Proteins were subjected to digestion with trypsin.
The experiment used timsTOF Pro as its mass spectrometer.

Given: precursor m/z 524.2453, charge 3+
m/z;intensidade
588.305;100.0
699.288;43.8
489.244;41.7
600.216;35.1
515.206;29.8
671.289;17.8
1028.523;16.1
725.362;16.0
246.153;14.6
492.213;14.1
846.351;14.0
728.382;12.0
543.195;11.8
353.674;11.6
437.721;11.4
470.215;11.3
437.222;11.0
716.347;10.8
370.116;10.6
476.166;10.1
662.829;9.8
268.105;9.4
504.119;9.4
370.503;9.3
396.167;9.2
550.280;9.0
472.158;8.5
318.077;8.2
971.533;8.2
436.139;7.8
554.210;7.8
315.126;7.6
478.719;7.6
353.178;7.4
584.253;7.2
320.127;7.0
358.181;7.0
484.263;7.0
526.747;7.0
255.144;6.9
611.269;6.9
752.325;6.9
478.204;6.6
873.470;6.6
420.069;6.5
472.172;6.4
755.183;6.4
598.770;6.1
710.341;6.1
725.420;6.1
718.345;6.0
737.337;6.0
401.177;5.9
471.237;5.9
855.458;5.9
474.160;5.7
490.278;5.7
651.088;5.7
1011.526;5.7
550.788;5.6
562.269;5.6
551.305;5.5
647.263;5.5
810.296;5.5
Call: SC[+57.0215]SHAGVFHVGGEAR (prob. 0.99)
PTMs: carbamidomethylation on C2
Calculated monoisotopic mass: 1569.7107 Da
Error: +2.2 ppm
Intensity explained: 48%
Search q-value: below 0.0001
Observed mass: 1569.714 Da
Stretches of unproven order: S1-H4, A14-R15
Matched peaks:
m/z 246.153: y2
m/z 315.126: int GGEA
m/z 471.237: y5-H2O
m/z 472.158: b4
m/z 489.244: y5
m/z 492.213: b9^2+
m/z 543.195: b5
m/z 550.280: y11^2+
m/z 588.305: y6
m/z 598.770: b12^2+
m/z 600.216: b6
m/z 671.289: a7
m/z 699.288: b7
m/z 725.362: y7
m/z 846.351: b8
m/z 1028.523: y10